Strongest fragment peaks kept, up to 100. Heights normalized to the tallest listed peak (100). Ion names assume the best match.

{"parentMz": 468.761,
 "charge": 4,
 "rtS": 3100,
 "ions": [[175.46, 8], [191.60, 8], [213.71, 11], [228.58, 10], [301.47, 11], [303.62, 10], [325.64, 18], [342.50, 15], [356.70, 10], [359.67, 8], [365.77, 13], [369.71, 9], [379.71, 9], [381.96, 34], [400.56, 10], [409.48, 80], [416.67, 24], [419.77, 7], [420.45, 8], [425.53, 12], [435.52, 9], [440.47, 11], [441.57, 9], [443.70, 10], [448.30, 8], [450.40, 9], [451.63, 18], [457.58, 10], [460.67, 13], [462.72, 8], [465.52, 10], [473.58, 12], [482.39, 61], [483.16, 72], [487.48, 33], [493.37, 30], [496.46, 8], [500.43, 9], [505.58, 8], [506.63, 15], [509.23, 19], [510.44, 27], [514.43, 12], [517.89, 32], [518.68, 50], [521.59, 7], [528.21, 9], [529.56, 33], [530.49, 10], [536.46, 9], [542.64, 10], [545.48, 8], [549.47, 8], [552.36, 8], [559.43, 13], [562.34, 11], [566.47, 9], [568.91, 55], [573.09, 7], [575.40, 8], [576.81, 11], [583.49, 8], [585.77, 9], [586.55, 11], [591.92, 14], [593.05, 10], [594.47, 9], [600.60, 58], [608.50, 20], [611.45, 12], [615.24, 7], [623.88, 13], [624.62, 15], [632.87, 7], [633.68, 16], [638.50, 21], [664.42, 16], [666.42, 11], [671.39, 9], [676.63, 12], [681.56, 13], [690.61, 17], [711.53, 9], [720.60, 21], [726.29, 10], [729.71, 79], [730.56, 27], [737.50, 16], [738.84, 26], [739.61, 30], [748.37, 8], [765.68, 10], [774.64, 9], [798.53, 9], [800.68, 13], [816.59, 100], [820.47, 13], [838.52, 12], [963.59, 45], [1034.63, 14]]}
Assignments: y7 = 816.59; y6 = 729.71; y8^2+ = 482.39; y5 = 600.60; y8 = 963.59; y4 = 529.56; y9^2+ = 517.89; b5 or y13^3+ = 493.37; y6 13C = 730.56; b6 = 608.50; y12^2+ = 690.61; b7 = 737.50; y9 = 1034.63; b8 = 838.52; y4 13C = 530.49; y14^2+ = 774.64; y1 = 175.46; y5-NH3 = 583.49; y11^2+ = 632.87; b8^2+ = 419.77
Best match: VKPAPDETAFSEALLKR 99%
PTMs: none
Matched intensity: 33%
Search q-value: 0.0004
Organism: Pogona vitticeps
Neutral mass: 1871.015 Da

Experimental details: Sample origin: Pogona vitticeps. The proteins had been digested by trypsin. These spectra were measured on Orbitrap Fusion Lumos. Fragments were measured at unit resolution, so match them within 0.5 m/z.